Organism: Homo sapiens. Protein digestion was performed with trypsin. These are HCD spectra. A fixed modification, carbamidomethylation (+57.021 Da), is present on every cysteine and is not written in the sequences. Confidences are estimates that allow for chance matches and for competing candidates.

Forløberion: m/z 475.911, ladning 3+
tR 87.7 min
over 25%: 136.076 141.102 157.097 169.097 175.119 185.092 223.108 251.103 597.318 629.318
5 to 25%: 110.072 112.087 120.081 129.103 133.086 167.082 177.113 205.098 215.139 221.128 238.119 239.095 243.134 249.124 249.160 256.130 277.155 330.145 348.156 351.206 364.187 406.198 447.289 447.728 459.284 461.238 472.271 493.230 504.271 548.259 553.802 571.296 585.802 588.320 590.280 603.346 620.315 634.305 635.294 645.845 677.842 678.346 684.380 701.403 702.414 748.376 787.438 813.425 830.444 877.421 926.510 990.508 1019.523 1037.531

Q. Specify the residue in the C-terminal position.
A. R (arginine).

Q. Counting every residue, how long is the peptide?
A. Residue count: 12.

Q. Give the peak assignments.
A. 175.119 is y1 +R, 447.728 is y7^2+, 504.271 is y8^2+ +L, 585.802 is y9^2+ +Y, 629.318 is y10^2+ +S, 677.842 is y11^2+ +P, 169.097 is b2 +AP, 256.130 is b3 +S, 548.259 is y4-17, 588.320 is y5-64, 634.305 is y5-18, 635.294 is y5-17, 701.403 is y6-64, 748.376 is y6-17, 830.444 is y7-64, 877.421 is y7-17, 990.508 is y8-17, 472.271 is y8-64^2+, 553.802 is y9-64^2+, 597.318 is y10-64^2+, 620.315 is y10-18^2+, 645.845 is y11-64^2+, 238.119 is b3-18, 141.102 is a2, 157.097 is internal PS-28, 167.082 is internal PS-18, 185.092 is internal PS, 215.139 is internal LE-28, 223.108 is internal SY-28, 243.134 is internal LE, 249.160 is internal YL-28, 251.103 is internal SY, 277.155 is internal YL, 330.145 is internal PSY-18, 348.156 is internal PSY, 364.187 is internal SYL, 406.198 is internal YLE, 461.238 is internal PSYL, 493.230 is internal SYLE, 590.280 is internal PSYLE, 112.087 is R-17 immonium, 136.076 is Y immonium, 678.346 is y11^2+ M+1

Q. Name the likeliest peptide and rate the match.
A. APSYLEISSM(ox)RR, 0.99

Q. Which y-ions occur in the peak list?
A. y1, y7, y8, y9, y10 and y11.